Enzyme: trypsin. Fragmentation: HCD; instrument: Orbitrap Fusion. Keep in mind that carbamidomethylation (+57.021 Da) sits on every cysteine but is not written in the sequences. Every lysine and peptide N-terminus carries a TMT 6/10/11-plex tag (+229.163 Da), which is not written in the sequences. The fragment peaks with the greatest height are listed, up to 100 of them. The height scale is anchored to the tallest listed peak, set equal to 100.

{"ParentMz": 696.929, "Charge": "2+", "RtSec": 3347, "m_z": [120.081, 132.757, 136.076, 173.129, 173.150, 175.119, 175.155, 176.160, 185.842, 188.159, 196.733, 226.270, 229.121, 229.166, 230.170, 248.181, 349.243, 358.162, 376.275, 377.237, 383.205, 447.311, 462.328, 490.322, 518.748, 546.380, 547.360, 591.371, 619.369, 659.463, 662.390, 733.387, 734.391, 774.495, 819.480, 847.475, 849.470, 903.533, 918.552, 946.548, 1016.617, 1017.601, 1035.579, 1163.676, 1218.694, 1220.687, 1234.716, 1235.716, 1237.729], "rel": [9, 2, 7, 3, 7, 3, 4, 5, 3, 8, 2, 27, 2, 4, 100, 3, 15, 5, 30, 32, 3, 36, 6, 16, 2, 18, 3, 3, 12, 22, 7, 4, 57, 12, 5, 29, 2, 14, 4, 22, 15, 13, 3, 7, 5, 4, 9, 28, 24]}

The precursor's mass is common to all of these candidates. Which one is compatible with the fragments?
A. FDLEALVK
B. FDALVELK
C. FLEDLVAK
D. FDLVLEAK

C, which is FLEDLVAK. Matched b and y ions stand at 6 for A, 4 for B, 13 for C and 6 for D.

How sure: very strong, 99%
Fragment matches:
120.081 immonium F
230.170 tag ion
349.243 a1
358.162 LED internal
376.275 y1
377.237 b1
447.311 y2
462.328 a2
490.322 b2
546.380 y3
591.371 a3
619.369 b3
659.463 y4
734.391 b4
774.495 y5
819.480 a5
847.475 b5
903.533 y6
918.552 a6
946.548 b6
1016.617 y7